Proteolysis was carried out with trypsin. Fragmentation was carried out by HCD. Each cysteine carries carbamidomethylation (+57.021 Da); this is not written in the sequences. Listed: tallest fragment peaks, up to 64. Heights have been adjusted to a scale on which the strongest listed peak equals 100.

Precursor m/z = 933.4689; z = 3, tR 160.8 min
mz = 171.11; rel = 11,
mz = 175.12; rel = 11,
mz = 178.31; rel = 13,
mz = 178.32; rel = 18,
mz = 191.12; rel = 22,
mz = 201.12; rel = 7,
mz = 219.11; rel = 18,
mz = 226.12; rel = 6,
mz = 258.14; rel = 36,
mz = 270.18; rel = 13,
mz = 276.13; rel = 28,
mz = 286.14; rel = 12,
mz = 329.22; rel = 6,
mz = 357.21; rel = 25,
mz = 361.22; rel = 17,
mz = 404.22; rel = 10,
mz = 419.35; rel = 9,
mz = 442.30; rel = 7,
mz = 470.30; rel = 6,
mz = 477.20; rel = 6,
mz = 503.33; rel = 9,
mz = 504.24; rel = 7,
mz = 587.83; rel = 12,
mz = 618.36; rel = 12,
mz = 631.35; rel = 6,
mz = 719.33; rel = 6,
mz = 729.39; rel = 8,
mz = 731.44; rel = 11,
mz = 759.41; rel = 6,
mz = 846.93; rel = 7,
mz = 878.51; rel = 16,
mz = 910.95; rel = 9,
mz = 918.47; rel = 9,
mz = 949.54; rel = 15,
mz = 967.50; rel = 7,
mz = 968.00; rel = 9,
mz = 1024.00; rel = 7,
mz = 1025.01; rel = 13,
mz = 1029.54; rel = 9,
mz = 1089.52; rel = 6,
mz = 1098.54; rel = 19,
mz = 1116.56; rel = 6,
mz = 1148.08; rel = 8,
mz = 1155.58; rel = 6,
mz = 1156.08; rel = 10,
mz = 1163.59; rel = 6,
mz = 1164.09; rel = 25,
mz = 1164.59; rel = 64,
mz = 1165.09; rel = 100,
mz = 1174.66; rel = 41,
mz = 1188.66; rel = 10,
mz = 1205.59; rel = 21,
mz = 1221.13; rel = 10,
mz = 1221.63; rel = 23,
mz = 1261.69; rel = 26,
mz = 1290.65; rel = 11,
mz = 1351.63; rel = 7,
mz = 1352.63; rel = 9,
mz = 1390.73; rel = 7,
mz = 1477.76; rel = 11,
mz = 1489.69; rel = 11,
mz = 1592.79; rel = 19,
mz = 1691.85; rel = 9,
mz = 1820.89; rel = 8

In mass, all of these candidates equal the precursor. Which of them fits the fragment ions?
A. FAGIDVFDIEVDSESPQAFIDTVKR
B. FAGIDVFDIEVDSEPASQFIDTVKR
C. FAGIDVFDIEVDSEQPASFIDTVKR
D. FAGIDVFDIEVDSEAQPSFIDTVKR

Candidate A.

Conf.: 0.99
Ion assignments: 171.11 -> internal GI, 175.12 -> y1, 191.12 -> a2, 201.12 -> internal TV, 219.11 -> b2, 226.12 -> internal PQ, 276.13 -> b3, 286.14 -> internal GID, 329.22 -> internal TVK, 477.20 -> internal DVFD, 503.33 -> y4, 504.24 -> b5, 587.83 -> y10^2, 618.36 -> y5, 631.35 -> y11^2, 731.44 -> y6, 878.51 -> y7, 910.95 -> y16^2, 949.54 -> y8, 967.50 -> y17^2, 968.00 -> y17^2 13C, 1025.01 -> y18^2, 1089.52 -> b10-H2O, 1098.54 -> y19^2, 1148.08 -> y20^2, 1174.66 -> y10, 1205.59 -> y21^2, 1261.69 -> y11, 1290.65 -> y23^2, 1390.73 -> y12, 1477.76 -> y13, 1592.79 -> y14, 1691.85 -> y15, 1820.89 -> y16
Probably co-isolated: SGLVLPALSLGLWHNFGDSTPIDTQR (3+), giving 258.14 -> b3, 357.21 -> b4, 404.22 -> y3, 470.30 -> b5, 729.39 -> y6